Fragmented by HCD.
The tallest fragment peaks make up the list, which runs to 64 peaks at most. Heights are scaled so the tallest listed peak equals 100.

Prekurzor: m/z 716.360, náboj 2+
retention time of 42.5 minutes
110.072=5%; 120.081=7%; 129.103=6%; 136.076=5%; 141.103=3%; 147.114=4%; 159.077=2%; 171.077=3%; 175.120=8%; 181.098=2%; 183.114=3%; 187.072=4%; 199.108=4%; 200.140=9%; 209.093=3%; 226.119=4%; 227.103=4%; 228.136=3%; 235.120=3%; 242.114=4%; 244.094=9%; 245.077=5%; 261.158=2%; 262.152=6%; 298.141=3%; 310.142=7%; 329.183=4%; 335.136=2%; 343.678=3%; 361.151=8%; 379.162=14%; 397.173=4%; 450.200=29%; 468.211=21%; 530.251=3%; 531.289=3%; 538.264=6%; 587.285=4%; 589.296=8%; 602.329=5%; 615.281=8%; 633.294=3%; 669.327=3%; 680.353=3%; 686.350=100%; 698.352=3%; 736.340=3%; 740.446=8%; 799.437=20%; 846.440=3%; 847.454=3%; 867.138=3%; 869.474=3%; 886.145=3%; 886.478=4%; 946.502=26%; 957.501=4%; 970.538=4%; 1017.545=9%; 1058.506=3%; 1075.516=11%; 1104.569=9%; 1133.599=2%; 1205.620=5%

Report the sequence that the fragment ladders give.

Precursor m/z 716.360 at 2+ works out to 1430.705 Da neutral mass.

y series | from C-terminus | start H2O + H+ (19.018):
y1 175.120: +156.102 = R
y2 262.152: +87.032 = S
y? 589.296: +327.144 = a gap, not read here
y? 686.350: +97.054 = P
y? 799.437: +113.087 = L/I
y? 946.502: +147.065 = F
y? 1017.545: +71.043 = A
y? 1104.569: +87.024 = S
y? 1205.620: +101.051 = T
What is left from the last y ion to MH+: 226.09 = a gap that may be E + P (this step gives no order)

In the b series, reading runs from the N-terminus and begins at a proton (1.007):
b2 227.103: +226.096 = a gap that may be E + P (this step gives no order)
b? 633.294: +406.191 = a gap, not read here

So far the sequence reads <226.096>TSAFLP<327.144>SR, with masses in place of the unread parts. L stands for leucine or isoleucine, which have the same mass.

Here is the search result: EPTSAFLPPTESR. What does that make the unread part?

The gap of 226.096 is EP, calculated 226.095.
The gap of 327.144 is PTE, calculated 327.143.
The peptide's calculated mass is 1430.704 Da.

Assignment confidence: 90%
Interpreted peaks:
175.12,y1
262.15,y2
589.30,y5
686.35,y6
343.68,y6²⁺
799.44,y7
946.50,y8
1017.55,y9
1104.57,y10
1205.62,y11
227.10,b2
633.29,b6
669.33,y6-NH3
209.09,b2-H2O
310.14,b3-H2O
397.17,b4-H2O
468.21,b5-H2O
615.28,b6-H2O
199.11,a2
159.08,int. SA
261.16,int. FL
120.08,F immonium